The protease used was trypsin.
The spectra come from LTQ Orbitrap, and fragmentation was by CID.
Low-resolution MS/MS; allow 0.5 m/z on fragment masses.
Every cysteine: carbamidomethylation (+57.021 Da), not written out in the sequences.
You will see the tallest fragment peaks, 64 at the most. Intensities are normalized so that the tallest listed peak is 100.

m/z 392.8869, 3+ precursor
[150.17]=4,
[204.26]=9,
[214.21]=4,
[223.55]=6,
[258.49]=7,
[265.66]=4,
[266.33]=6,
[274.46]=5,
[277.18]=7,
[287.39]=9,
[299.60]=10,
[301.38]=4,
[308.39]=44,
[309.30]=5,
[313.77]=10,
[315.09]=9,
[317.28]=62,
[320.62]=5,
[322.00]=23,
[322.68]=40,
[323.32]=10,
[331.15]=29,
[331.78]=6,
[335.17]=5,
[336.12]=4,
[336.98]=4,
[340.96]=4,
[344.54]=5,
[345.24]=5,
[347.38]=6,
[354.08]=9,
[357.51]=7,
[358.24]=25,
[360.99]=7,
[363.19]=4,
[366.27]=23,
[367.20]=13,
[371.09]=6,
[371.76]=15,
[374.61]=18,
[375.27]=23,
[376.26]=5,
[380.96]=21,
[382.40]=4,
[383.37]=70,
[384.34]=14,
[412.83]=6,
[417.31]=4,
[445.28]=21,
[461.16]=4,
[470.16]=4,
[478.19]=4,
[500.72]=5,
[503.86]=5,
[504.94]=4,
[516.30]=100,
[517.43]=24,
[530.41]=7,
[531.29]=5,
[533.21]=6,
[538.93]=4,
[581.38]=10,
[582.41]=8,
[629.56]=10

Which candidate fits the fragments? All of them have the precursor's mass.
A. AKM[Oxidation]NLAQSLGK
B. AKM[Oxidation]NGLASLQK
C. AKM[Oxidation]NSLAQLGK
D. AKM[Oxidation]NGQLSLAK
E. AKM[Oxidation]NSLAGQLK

AKM[Oxidation]NSLAQLGK (C). b and y ions matched in the spectrum: 8 for A, 3 for B, 14 for C, 7 for D and 12 for E.

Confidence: fairly confident, 95%
Peaks accounted for:
204.26	y2
317.28	y3
331.15	b6++
445.28	y4
461.16	b4
516.30	y5
517.43	y5 M+1
629.56	y6